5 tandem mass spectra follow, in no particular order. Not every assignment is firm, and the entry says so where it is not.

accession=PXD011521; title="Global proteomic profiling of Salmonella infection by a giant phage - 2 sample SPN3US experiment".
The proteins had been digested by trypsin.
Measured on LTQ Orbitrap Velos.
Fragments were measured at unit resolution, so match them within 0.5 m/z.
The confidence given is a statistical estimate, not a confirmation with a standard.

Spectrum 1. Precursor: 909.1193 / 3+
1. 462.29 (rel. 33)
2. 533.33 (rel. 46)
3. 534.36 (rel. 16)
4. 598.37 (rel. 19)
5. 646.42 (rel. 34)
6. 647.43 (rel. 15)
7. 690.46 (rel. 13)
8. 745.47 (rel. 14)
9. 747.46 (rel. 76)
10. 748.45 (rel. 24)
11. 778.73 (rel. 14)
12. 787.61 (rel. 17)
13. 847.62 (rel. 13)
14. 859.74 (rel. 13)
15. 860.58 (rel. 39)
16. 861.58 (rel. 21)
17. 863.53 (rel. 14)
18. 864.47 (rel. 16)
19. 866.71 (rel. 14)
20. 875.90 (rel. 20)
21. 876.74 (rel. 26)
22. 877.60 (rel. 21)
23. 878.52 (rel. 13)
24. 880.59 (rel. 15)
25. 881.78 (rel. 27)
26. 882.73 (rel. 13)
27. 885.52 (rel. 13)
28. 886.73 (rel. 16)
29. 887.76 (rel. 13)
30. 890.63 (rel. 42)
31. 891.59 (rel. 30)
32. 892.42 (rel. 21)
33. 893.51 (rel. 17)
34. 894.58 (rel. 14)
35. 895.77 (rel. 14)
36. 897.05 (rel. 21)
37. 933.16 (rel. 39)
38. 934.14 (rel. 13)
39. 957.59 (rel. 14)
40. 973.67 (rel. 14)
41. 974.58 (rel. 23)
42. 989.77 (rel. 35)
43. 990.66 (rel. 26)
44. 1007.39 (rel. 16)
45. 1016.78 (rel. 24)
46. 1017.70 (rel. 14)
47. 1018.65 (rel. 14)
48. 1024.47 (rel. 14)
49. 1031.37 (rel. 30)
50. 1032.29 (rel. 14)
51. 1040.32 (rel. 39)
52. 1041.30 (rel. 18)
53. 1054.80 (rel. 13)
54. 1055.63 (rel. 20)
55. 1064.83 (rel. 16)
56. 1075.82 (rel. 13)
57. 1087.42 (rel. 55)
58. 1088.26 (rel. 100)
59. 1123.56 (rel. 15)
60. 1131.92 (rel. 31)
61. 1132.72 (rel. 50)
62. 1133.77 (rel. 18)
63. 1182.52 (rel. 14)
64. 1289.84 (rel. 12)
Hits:
1. LANEGIFTQQELYDELLTLADEAK selected as M+1 - high
Identified fragments:
1. 462.29 (rel. 33) (y4)
2. 533.33 (rel. 46) (y5)
3. 534.36 (rel. 16) (y5+i)
4. 598.37 (rel. 19) (b6)
5. 646.42 (rel. 34) (y6)
6. 647.43 (rel. 15) (y6+i)
7. 690.46 (rel. 13) (unassigned)
8. 745.47 (rel. 14) (b7)
9. 747.46 (rel. 76) (y7)
10. 748.45 (rel. 24) (y7+i)
11. 778.73 (rel. 14) (unassigned)
12. 787.61 (rel. 17) (unassigned)
13. 847.62 (rel. 13) (unassigned)
14. 859.74 (rel. 13) (unassigned)
15. 860.58 (rel. 39) (y8)
16. 861.58 (rel. 21) (y8+i)
17. 863.53 (rel. 14) (unassigned)
18. 864.47 (rel. 16) (unassigned)
19. 866.71 (rel. 14) (unassigned)
20. 875.90 (rel. 20) (unassigned)
21. 876.74 (rel. 26) (unassigned)
22. 877.60 (rel. 21) (unassigned)
23. 878.52 (rel. 13) (unassigned)
24. 880.59 (rel. 15) (unassigned)
25. 881.78 (rel. 27) (unassigned)
26. 882.73 (rel. 13) (unassigned)
27. 885.52 (rel. 13) (unassigned)
28. 886.73 (rel. 16) (unassigned)
29. 887.76 (rel. 13) (unassigned)
30. 890.63 (rel. 42) (unassigned)
31. 891.59 (rel. 30) (unassigned)
32. 892.42 (rel. 21) (unassigned)
33. 893.51 (rel. 17) (unassigned)
34. 894.58 (rel. 14) (unassigned)
35. 895.77 (rel. 14) (unassigned)
36. 897.05 (rel. 21) (unassigned)
37. 933.16 (rel. 39) (b16^2)
38. 934.14 (rel. 13) (unassigned)
39. 957.59 (rel. 14) (unassigned)
40. 973.67 (rel. 14) (y9)
41. 974.58 (rel. 23) (b9)
42. 989.77 (rel. 35) (b17^2)
43. 990.66 (rel. 26) (unassigned)
44. 1007.39 (rel. 16) (unassigned)
45. 1016.78 (rel. 24) (unassigned)
46. 1017.70 (rel. 14) (unassigned)
47. 1018.65 (rel. 14) (unassigned)
48. 1024.47 (rel. 14) (unassigned)
49. 1031.37 (rel. 30) (unassigned)
50. 1032.29 (rel. 14) (unassigned)
51. 1040.32 (rel. 39) (b18^2)
52. 1041.30 (rel. 18) (unassigned)
53. 1054.80 (rel. 13) (unassigned)
54. 1055.63 (rel. 20) (unassigned)
55. 1064.83 (rel. 16) (unassigned)
56. 1075.82 (rel. 13) (unassigned)
57. 1087.42 (rel. 55) (unassigned)
58. 1088.26 (rel. 100) (unassigned)
59. 1123.56 (rel. 15) (unassigned)
60. 1131.92 (rel. 31) (b20^2)
61. 1132.72 (rel. 50) (unassigned)
62. 1133.77 (rel. 18) (unassigned)
63. 1182.52 (rel. 14) (unassigned)
64. 1289.84 (rel. 12) (b23^2)

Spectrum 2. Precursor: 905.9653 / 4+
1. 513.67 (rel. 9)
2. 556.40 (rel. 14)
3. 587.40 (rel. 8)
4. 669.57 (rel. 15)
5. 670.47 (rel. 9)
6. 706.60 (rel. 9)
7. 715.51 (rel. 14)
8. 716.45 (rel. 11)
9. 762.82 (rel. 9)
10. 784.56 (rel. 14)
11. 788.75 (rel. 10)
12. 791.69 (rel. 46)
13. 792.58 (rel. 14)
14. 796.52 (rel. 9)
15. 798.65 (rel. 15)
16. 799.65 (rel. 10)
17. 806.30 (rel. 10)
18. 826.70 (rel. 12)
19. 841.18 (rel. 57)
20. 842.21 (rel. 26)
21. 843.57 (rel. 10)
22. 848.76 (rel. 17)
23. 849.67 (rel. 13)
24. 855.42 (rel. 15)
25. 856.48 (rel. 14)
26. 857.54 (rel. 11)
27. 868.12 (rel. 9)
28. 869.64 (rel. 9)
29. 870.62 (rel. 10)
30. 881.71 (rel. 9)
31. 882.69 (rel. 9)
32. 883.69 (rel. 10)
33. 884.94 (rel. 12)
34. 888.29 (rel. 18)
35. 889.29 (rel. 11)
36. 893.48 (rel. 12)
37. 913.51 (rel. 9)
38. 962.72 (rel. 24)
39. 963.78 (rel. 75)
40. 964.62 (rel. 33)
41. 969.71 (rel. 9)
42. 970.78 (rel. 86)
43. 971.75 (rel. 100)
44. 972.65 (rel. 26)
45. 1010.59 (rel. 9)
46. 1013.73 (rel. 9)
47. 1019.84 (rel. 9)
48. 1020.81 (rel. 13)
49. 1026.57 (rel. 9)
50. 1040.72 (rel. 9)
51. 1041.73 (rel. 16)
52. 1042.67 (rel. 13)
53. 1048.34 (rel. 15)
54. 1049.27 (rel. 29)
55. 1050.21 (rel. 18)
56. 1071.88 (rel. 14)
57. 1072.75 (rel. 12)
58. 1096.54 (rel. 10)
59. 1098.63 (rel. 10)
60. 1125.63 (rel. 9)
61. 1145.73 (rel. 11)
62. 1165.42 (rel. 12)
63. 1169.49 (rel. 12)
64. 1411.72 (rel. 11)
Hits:
1. IIDTLIDAGADALELGIPFSDPLADGPTIQNANLR selected as M+1 - low
2. IIDTLIDAGADALELGIPFSDPLADGPTIQ(+0.98)NANLR - very low
Either deamidation, or the instrument picked a heavier isotope.
Identified fragments (best match):
1. 513.67 (rel. 9) (unassigned)
2. 556.40 (rel. 14) (b5)
3. 587.40 (rel. 8) (y5)
4. 669.57 (rel. 15) (b6)
5. 670.47 (rel. 9) (unassigned)
6. 706.60 (rel. 9) (unassigned)
7. 715.51 (rel. 14) (y6)
8. 716.45 (rel. 11) (unassigned)
9. 762.82 (rel. 9) (unassigned)
10. 784.56 (rel. 14) (b7)
11. 788.75 (rel. 10) (unassigned)
12. 791.69 (rel. 46) (b16^2)
13. 792.58 (rel. 14) (unassigned)
14. 796.52 (rel. 9) (unassigned)
15. 798.65 (rel. 15) (unassigned)
16. 799.65 (rel. 10) (unassigned)
17. 806.30 (rel. 10) (unassigned)
18. 826.70 (rel. 12) (unassigned)
19. 841.18 (rel. 57) (unassigned)
20. 842.21 (rel. 26) (unassigned)
21. 843.57 (rel. 10) (unassigned)
22. 848.76 (rel. 17) (unassigned)
23. 849.67 (rel. 13) (unassigned)
24. 855.42 (rel. 15) (unassigned)
25. 856.48 (rel. 14) (unassigned)
26. 857.54 (rel. 11) (unassigned)
27. 868.12 (rel. 9) (unassigned)
28. 869.64 (rel. 9) (unassigned)
29. 870.62 (rel. 10) (unassigned)
30. 881.71 (rel. 9) (unassigned)
31. 882.69 (rel. 9) (unassigned)
32. 883.69 (rel. 10) (unassigned)
33. 884.94 (rel. 12) (unassigned)
34. 888.29 (rel. 18) (unassigned)
35. 889.29 (rel. 11) (unassigned)
36. 893.48 (rel. 12) (unassigned)
37. 913.51 (rel. 9) (unassigned)
38. 962.72 (rel. 24) (unassigned)
39. 963.78 (rel. 75) (y18^2)
40. 964.62 (rel. 33) (unassigned)
41. 969.71 (rel. 9) (unassigned)
42. 970.78 (rel. 86) (unassigned)
43. 971.75 (rel. 100) (unassigned)
44. 972.65 (rel. 26) (unassigned)
45. 1010.59 (rel. 9) (unassigned)
46. 1013.73 (rel. 9) (b20^2)
47. 1019.84 (rel. 9) (unassigned)
48. 1020.81 (rel. 13) (unassigned)
49. 1026.57 (rel. 9) (y9)
50. 1040.72 (rel. 9) (unassigned)
51. 1041.73 (rel. 16) (unassigned)
52. 1042.67 (rel. 13) (unassigned)
53. 1048.34 (rel. 15) (unassigned)
54. 1049.27 (rel. 29) (unassigned)
55. 1050.21 (rel. 18) (unassigned)
56. 1071.88 (rel. 14) (unassigned)
57. 1072.75 (rel. 12) (unassigned)
58. 1096.54 (rel. 10) (unassigned)
59. 1098.63 (rel. 10) (b11)
60. 1125.63 (rel. 9) (unassigned)
61. 1145.73 (rel. 11) (unassigned)
62. 1165.42 (rel. 12) (unassigned)
63. 1169.49 (rel. 12) (unassigned)
64. 1411.72 (rel. 11) (unassigned)

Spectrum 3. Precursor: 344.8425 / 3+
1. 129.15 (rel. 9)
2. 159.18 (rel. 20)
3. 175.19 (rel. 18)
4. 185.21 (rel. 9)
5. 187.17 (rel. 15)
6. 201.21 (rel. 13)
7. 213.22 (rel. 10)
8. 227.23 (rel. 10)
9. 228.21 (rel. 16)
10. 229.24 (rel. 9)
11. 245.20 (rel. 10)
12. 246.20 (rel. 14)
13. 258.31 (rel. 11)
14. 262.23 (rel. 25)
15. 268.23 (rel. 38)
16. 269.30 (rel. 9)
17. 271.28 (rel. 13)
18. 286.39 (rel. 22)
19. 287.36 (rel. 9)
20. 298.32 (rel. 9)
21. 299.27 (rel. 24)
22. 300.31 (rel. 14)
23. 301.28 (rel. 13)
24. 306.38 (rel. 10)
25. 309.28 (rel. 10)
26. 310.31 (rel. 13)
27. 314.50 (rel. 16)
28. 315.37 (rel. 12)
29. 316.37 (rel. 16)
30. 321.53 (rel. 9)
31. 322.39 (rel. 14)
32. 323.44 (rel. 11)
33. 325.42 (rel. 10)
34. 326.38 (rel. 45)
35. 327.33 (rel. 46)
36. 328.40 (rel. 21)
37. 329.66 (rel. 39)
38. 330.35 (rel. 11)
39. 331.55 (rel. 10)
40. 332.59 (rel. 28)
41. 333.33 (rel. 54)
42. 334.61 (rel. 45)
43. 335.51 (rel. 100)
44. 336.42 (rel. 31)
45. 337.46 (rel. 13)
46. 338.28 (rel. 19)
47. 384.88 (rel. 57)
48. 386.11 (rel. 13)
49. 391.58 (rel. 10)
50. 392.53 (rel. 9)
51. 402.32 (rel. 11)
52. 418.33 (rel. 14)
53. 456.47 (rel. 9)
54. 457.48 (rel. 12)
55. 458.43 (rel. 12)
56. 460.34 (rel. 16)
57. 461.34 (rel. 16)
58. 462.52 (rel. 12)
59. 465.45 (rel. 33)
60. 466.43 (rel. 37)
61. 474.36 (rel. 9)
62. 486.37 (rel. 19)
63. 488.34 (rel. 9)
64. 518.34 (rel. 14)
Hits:
1. TFH(+15.99)IGGAASR - moderate
Identified fragments:
1. 129.15 (rel. 9) (unassigned)
2. 159.18 (rel. 20) (unassigned)
3. 175.19 (rel. 18) (y1)
4. 185.21 (rel. 9) (unassigned)
5. 187.17 (rel. 15) (unassigned)
6. 201.21 (rel. 13) (unassigned)
7. 213.22 (rel. 10) (unassigned)
8. 227.23 (rel. 10) (unassigned)
9. 228.21 (rel. 16) (unassigned)
10. 229.24 (rel. 9) (unassigned)
11. 245.20 (rel. 10) (unassigned)
12. 246.20 (rel. 14) (unassigned)
13. 258.31 (rel. 11) (unassigned)
14. 262.23 (rel. 25) (y2)
15. 268.23 (rel. 38) (unassigned)
16. 269.30 (rel. 9) (unassigned)
17. 271.28 (rel. 13) (unassigned)
18. 286.39 (rel. 22) (unassigned)
19. 287.36 (rel. 9) (unassigned)
20. 298.32 (rel. 9) (unassigned)
21. 299.27 (rel. 24) (unassigned)
22. 300.31 (rel. 14) (unassigned)
23. 301.28 (rel. 13) (unassigned)
24. 306.38 (rel. 10) (unassigned)
25. 309.28 (rel. 10) (unassigned)
26. 310.31 (rel. 13) (unassigned)
27. 314.50 (rel. 16) (unassigned)
28. 315.37 (rel. 12) (unassigned)
29. 316.37 (rel. 16) (unassigned)
30. 321.53 (rel. 9) (unassigned)
31. 322.39 (rel. 14) (unassigned)
32. 323.44 (rel. 11) (unassigned)
33. 325.42 (rel. 10) (unassigned)
34. 326.38 (rel. 45) (unassigned)
35. 327.33 (rel. 46) (unassigned)
36. 328.40 (rel. 21) (unassigned)
37. 329.66 (rel. 39) (unassigned)
38. 330.35 (rel. 11) (unassigned)
39. 331.55 (rel. 10) (unassigned)
40. 332.59 (rel. 28) (unassigned)
41. 333.33 (rel. 54) (y3)
42. 334.61 (rel. 45) (unassigned)
43. 335.51 (rel. 100) (unassigned)
44. 336.42 (rel. 31) (unassigned)
45. 337.46 (rel. 13) (unassigned)
46. 338.28 (rel. 19) (unassigned)
47. 384.88 (rel. 57) (unassigned)
48. 386.11 (rel. 13) (unassigned)
49. 391.58 (rel. 10) (unassigned)
50. 392.53 (rel. 9) (unassigned)
51. 402.32 (rel. 11) (b3)
52. 418.33 (rel. 14) (unassigned)
53. 456.47 (rel. 9) (unassigned)
54. 457.48 (rel. 12) (unassigned)
55. 458.43 (rel. 12) (unassigned)
56. 460.34 (rel. 16) (unassigned)
57. 461.34 (rel. 16) (unassigned)
58. 462.52 (rel. 12) (unassigned)
59. 465.45 (rel. 33) (unassigned)
60. 466.43 (rel. 37) (y9^2)
61. 474.36 (rel. 9) (unassigned)
62. 486.37 (rel. 19) (unassigned)
63. 488.34 (rel. 9) (unassigned)
64. 518.34 (rel. 14) (y6)

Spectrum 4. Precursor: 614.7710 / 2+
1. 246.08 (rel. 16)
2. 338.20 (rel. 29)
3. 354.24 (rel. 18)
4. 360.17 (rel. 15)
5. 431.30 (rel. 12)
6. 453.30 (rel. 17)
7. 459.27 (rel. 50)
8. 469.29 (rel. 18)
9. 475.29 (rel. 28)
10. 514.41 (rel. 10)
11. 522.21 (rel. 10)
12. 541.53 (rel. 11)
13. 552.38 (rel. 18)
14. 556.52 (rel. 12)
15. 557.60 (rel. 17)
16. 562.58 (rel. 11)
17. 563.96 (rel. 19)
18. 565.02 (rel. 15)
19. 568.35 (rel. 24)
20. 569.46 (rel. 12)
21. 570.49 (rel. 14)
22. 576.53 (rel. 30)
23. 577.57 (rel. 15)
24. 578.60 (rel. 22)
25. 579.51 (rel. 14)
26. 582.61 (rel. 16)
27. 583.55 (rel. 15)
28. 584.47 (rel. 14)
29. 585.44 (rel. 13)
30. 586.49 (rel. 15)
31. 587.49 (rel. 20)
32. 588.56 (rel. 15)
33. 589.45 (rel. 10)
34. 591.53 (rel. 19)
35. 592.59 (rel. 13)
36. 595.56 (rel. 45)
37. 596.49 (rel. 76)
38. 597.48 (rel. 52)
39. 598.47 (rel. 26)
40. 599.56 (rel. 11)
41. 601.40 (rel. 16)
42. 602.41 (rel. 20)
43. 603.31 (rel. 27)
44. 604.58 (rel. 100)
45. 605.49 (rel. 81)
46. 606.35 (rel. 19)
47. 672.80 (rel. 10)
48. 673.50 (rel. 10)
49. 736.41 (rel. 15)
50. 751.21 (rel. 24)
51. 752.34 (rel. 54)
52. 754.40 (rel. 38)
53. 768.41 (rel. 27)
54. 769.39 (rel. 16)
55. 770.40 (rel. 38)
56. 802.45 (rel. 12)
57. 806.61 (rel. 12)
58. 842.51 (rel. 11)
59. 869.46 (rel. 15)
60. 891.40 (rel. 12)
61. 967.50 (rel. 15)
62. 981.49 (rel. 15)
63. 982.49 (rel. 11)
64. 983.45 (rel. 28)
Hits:
1. NMNVW(+31.99)VDYR - high
Identified fragments:
1. 246.08 (rel. 16) (b2)
2. 338.20 (rel. 29) (y2)
3. 354.24 (rel. 18) (unassigned)
4. 360.17 (rel. 15) (b3)
5. 431.30 (rel. 12) (unassigned)
6. 453.30 (rel. 17) (y3)
7. 459.27 (rel. 50) (b4)
8. 469.29 (rel. 18) (unassigned)
9. 475.29 (rel. 28) (unassigned)
10. 514.41 (rel. 10) (unassigned)
11. 522.21 (rel. 10) (unassigned)
12. 541.53 (rel. 11) (unassigned)
13. 552.38 (rel. 18) (y4)
14. 556.52 (rel. 12) (unassigned)
15. 557.60 (rel. 17) (unassigned)
16. 562.58 (rel. 11) (unassigned)
17. 563.96 (rel. 19) (unassigned)
18. 565.02 (rel. 15) (unassigned)
19. 568.35 (rel. 24) (unassigned)
20. 569.46 (rel. 12) (unassigned)
21. 570.49 (rel. 14) (unassigned)
22. 576.53 (rel. 30) (unassigned)
23. 577.57 (rel. 15) (unassigned)
24. 578.60 (rel. 22) (unassigned)
25. 579.51 (rel. 14) (unassigned)
26. 582.61 (rel. 16) (unassigned)
27. 583.55 (rel. 15) (unassigned)
28. 584.47 (rel. 14) (unassigned)
29. 585.44 (rel. 13) (unassigned)
30. 586.49 (rel. 15) (unassigned)
31. 587.49 (rel. 20) (unassigned)
32. 588.56 (rel. 15) (unassigned)
33. 589.45 (rel. 10) (unassigned)
34. 591.53 (rel. 19) (unassigned)
35. 592.59 (rel. 13) (unassigned)
36. 595.56 (rel. 45) (unassigned)
37. 596.49 (rel. 76) (unassigned)
38. 597.48 (rel. 52) (unassigned)
39. 598.47 (rel. 26) (unassigned)
40. 599.56 (rel. 11) (unassigned)
41. 601.40 (rel. 16) (unassigned)
42. 602.41 (rel. 20) (unassigned)
43. 603.31 (rel. 27) (unassigned)
44. 604.58 (rel. 100) (unassigned)
45. 605.49 (rel. 81) (unassigned)
46. 606.35 (rel. 19) (unassigned)
47. 672.80 (rel. 10) (unassigned)
48. 673.50 (rel. 10) (unassigned)
49. 736.41 (rel. 15) (unassigned)
50. 751.21 (rel. 24) (unassigned)
51. 752.34 (rel. 54) (unassigned)
52. 754.40 (rel. 38) (unassigned)
53. 768.41 (rel. 27) (unassigned)
54. 769.39 (rel. 16) (unassigned)
55. 770.40 (rel. 38) (y5)
56. 802.45 (rel. 12) (unassigned)
57. 806.61 (rel. 12) (unassigned)
58. 842.51 (rel. 11) (unassigned)
59. 869.46 (rel. 15) (y6)
60. 891.40 (rel. 12) (b7)
61. 967.50 (rel. 15) (unassigned)
62. 981.49 (rel. 15) (unassigned)
63. 982.49 (rel. 11) (unassigned)
64. 983.45 (rel. 28) (y7)

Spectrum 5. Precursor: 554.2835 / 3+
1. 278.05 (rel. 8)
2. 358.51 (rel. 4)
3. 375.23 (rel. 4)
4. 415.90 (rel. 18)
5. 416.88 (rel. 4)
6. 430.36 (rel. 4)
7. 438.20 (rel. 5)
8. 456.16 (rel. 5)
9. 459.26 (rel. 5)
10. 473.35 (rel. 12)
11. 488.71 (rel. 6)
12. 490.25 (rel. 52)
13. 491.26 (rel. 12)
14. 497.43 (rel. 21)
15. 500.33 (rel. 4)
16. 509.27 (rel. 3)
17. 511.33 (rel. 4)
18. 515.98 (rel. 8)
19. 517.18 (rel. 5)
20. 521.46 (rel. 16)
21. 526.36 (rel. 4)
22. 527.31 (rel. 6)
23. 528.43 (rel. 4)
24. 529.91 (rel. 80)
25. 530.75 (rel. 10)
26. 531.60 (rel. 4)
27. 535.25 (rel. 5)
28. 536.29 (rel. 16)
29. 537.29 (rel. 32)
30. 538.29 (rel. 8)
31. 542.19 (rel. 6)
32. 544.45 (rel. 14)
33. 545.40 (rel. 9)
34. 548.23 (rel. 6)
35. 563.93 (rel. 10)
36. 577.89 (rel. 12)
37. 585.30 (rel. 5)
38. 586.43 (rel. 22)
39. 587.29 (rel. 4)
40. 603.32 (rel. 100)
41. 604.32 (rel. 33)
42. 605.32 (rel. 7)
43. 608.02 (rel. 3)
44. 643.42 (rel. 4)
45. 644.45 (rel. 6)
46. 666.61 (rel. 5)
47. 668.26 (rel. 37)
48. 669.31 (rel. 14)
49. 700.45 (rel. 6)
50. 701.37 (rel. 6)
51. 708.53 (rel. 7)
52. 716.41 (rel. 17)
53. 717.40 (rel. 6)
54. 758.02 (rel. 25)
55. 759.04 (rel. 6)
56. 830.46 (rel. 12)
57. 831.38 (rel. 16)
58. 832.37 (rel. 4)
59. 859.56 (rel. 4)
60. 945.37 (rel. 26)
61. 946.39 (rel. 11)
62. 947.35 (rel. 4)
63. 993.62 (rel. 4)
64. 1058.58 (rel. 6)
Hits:
1. (+42.01)-YYSVIYNLIDEVK - high
Identified fragments:
1. 278.05 (rel. 8) (unassigned)
2. 358.51 (rel. 4) (unassigned)
3. 375.23 (rel. 4) (y3)
4. 415.90 (rel. 18) (y7^2)
5. 416.88 (rel. 4) (unassigned)
6. 430.36 (rel. 4) (unassigned)
7. 438.20 (rel. 5) (b3-H2O)
8. 456.16 (rel. 5) (b3)
9. 459.26 (rel. 5) (unassigned)
10. 473.35 (rel. 12) (b7^2)
11. 488.71 (rel. 6) (unassigned)
12. 490.25 (rel. 52) (y4)
13. 491.26 (rel. 12) (y4+i)
14. 497.43 (rel. 21) (y8^2)
15. 500.33 (rel. 4) (unassigned)
16. 509.27 (rel. 3) (unassigned)
17. 511.33 (rel. 4) (unassigned)
18. 515.98 (rel. 8) (unassigned)
19. 517.18 (rel. 5) (unassigned)
20. 521.46 (rel. 16) (unassigned)
21. 526.36 (rel. 4) (unassigned)
22. 527.31 (rel. 6) (unassigned)
23. 528.43 (rel. 4) (unassigned)
24. 529.91 (rel. 80) (b8^2)
25. 530.75 (rel. 10) (unassigned)
26. 531.60 (rel. 4) (unassigned)
27. 535.25 (rel. 5) (unassigned)
28. 536.29 (rel. 16) (unassigned)
29. 537.29 (rel. 32) (b4-H2O)
30. 538.29 (rel. 8) (b4-H2O+i)
31. 542.19 (rel. 6) (unassigned)
32. 544.45 (rel. 14) (unassigned)
33. 545.40 (rel. 9) (unassigned)
34. 548.23 (rel. 6) (unassigned)
35. 563.93 (rel. 10) (unassigned)
36. 577.89 (rel. 12) (unassigned)
37. 585.30 (rel. 5) (y5-H2O)
38. 586.43 (rel. 22) (b9^2)
39. 587.29 (rel. 4) (unassigned)
40. 603.32 (rel. 100) (y5)
41. 604.32 (rel. 33) (y5+i)
42. 605.32 (rel. 7) (unassigned)
43. 608.02 (rel. 3) (unassigned)
44. 643.42 (rel. 4) (unassigned)
45. 644.45 (rel. 6) (unassigned)
46. 666.61 (rel. 5) (unassigned)
47. 668.26 (rel. 37) (b5)
48. 669.31 (rel. 14) (b5+i)
49. 700.45 (rel. 6) (unassigned)
50. 701.37 (rel. 6) (unassigned)
51. 708.53 (rel. 7) (b11^2)
52. 716.41 (rel. 17) (y6)
53. 717.40 (rel. 6) (y6+i)
54. 758.02 (rel. 25) (b12^2)
55. 759.04 (rel. 6) (unassigned)
56. 830.46 (rel. 12) (y7)
57. 831.38 (rel. 16) (b6)
58. 832.37 (rel. 4) (b6+i)
59. 859.56 (rel. 4) (unassigned)
60. 945.37 (rel. 26) (b7)
61. 946.39 (rel. 11) (b7+i)
62. 947.35 (rel. 4) (unassigned)
63. 993.62 (rel. 4) (y8)
64. 1058.58 (rel. 6) (b8)